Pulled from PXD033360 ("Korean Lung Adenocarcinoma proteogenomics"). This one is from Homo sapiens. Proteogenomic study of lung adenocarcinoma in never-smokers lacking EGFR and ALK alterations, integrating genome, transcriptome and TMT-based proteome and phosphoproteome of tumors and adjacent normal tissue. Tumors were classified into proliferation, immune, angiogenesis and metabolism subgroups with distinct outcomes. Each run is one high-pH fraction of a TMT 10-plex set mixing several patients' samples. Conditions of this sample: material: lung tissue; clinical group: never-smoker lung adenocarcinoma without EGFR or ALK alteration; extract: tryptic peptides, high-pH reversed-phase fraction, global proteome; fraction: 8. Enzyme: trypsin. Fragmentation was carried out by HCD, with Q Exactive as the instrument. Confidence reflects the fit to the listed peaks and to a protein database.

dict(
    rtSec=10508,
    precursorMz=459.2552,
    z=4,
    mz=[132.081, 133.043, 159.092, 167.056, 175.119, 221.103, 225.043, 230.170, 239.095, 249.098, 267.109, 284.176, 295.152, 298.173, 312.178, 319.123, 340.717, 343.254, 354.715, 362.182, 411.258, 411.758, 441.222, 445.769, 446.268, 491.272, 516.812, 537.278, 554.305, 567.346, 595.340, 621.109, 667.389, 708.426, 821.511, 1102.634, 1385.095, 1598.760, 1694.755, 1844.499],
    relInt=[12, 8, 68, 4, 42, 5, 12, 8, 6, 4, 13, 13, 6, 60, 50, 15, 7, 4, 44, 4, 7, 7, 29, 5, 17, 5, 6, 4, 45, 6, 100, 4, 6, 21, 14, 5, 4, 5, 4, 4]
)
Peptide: [TMT6plex]-LDHLLC[Carbamidomethyl]WLLEHR
Conf.: secure, 99%
Mods: a TMT 6/10/11-plex tag on the N-terminus and carbamidomethylation on C6
Molecular formula: C81[13C]4H133N22[15N]O20S
Calculated monoisotopic mass: 1832.9922 Da
Error: -0.3 ppm
Bond coverage: 10 of 11
From protein: Decapping and exoribonuclease protein (DXO, O77932)
Residues: 103-114
Species: Homo sapiens
Matched peaks:
133.043 → Imm-C(cam)
159.092 → Imm-W
175.119 → y1
230.170 → cleaved tag
249.098 → EH-H2O internal
267.109 → EH internal
295.152 → y2-NH3
298.173 → b3^2
312.178 → y2
343.254 → b1
354.715 → b4^2
411.258 → b5^2
411.758 → b5^2+i
441.222 → y3
491.272 → b6^2
537.278 → y4-NH3
554.305 → y4
567.346 → a3
595.340 → b3
667.389 → y5
708.426 → b4
821.511 → b5